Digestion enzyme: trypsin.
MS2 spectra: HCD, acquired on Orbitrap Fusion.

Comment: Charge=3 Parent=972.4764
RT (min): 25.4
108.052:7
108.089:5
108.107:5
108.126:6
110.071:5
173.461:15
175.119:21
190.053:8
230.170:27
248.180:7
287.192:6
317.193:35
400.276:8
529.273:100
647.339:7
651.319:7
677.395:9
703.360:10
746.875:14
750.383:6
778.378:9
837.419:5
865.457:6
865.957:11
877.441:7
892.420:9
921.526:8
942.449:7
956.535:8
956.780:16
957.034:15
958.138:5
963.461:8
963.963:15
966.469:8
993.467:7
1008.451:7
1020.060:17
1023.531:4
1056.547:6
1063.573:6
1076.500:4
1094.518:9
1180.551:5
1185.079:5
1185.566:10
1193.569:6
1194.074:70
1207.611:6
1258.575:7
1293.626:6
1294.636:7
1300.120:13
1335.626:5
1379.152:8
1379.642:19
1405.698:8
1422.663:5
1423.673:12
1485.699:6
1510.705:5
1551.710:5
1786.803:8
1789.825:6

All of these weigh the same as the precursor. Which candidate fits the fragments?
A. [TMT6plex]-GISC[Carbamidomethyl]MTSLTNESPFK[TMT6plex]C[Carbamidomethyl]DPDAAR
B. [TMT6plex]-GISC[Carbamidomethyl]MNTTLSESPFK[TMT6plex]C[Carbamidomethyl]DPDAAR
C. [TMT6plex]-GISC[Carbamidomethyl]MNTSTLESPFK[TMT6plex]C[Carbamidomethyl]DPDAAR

The answer is B.

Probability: 99%
Peak assignments: 529.273 y5, 1194.074 b17²⁺, 317.193 y3, 230.170 cleaved tag, 175.119 y1, 746.875 y11²⁺, 1300.120 b19²⁺, 1423.673 b11, 1185.566 b17-NH3²⁺, 703.360 y10²⁺, 892.420 b6, 1094.518 b8, 778.378 b5, 966.469 p-H2O³⁺, 400.276 b2, 1405.698 y10, 647.339 b4, 1294.636 b10, 1258.575 y20²⁺, 993.467 b7, 877.441 internal PFK[TMT6plex]C[Carbamidomethyl]D, 1207.611 b9, 750.383 a5, 1056.547 b15²⁺, 287.192 b1, 1185.079 b17-H2O²⁺, 1510.705 b12, 1335.626 b20²⁺, 1076.500 b8-H2O